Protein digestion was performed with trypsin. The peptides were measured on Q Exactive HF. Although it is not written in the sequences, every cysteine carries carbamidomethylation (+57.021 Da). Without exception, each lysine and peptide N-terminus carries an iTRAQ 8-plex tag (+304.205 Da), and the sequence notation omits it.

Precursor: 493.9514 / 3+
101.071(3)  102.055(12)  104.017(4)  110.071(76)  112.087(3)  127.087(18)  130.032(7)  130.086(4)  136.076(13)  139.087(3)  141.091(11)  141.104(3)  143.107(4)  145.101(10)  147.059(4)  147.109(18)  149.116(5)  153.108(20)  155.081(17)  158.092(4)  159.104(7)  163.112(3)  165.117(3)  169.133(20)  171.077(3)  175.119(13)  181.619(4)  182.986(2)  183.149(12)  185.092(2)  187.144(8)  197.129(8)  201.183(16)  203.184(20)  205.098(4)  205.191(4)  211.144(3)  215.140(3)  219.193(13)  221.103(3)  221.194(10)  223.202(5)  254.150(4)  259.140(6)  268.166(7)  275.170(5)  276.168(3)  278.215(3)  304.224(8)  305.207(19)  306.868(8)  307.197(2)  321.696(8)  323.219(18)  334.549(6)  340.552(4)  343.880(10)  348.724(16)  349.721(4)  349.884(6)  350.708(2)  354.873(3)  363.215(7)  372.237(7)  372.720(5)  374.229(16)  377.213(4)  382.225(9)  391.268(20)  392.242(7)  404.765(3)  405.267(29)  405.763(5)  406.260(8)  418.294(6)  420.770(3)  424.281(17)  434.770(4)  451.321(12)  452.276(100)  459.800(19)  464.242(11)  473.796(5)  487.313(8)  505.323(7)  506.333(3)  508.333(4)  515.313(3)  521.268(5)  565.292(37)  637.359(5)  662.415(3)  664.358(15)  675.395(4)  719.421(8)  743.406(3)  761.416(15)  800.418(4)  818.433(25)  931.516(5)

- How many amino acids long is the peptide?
  Its length is 11 residues.

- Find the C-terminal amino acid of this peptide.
  R (arginine).

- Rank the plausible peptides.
  FPLGPVTSTTR
Certainty: almost certain

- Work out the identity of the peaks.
  b1 at 452.276, y5 at 565.292, y8 at 818.433, a1 at 424.281, y6 at 664.358, y7 at 761.416, y1 at 175.119, y4 at 464.242, int. PLG at 268.166, y2-NH3 at 259.140, y9 at 931.516, y1-NH3 at 158.092, y8-H2O at 800.418, y3 at 377.213, int. GPV at 254.150, y2 at 276.168, b3 at 662.415, imm R-NH3 at 112.087, y7-H2O at 743.406

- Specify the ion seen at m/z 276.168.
  m/z 276.168 is assigned as y2, that is, the last 2 residues (TR), charge 1+.